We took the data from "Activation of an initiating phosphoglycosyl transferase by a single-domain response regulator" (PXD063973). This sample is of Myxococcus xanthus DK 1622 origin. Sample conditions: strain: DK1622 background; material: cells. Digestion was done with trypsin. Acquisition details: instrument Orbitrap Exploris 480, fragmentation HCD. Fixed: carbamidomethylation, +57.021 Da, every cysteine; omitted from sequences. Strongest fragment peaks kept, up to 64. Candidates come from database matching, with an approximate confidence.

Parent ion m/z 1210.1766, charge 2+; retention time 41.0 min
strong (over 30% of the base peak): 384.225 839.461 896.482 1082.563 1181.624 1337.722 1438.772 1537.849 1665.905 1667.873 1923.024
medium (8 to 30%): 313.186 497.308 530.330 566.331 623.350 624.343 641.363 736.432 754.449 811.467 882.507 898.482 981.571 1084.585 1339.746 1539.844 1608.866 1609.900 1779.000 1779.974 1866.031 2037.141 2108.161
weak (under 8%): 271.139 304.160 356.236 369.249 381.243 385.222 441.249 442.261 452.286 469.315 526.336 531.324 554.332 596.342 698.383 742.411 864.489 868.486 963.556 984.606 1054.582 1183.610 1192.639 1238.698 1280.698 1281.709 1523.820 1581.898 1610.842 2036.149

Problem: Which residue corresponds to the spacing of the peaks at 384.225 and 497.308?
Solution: Here the gap is 113.083, a match for leucine or isoleucine (L/I) with its residue mass of 113.084.

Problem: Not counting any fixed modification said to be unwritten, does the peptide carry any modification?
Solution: No.

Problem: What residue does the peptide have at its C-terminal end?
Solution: Residue: arginine (R).

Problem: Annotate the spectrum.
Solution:
304.160,y2
530.330,y4
742.411,y6
839.461,y7
896.482,y8
1082.563,y9
1181.624,y10
1280.698,y11
1337.722,y12
1438.772,y13
1537.849,y14
1608.866,y15
1665.905,y16
1779.000,y17
1866.031,y18
1923.024,y19
313.186,b3
384.225,b4
497.308,b5
554.332,b6
641.363,b7
754.449,b8
811.467,b9
882.507,b10
981.571,b11
1238.698,b14
623.350,b7-H2O
624.343,b7-NH3
736.432,b8-H2O
864.489,b10-H2O
963.556,b11-H2O
469.315,a5
526.336,a6
271.139,int(AQA)
385.222,int(VVW)
1281.709,y11 M+1

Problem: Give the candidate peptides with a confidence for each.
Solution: IAQALGSIGAVTGVVWGPPDLLER
Posterior probability: 0.99

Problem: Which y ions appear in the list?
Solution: y2, y4, y6, y7, y8, y9, y10, y11, y12, y13, y14, y15, y16, y17, y18 and y19.

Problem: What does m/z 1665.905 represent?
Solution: The peak at m/z 1665.905 is the ion y16, which here means the last 16 residues (GAVTGVVWGPPDLLER), charge 1+.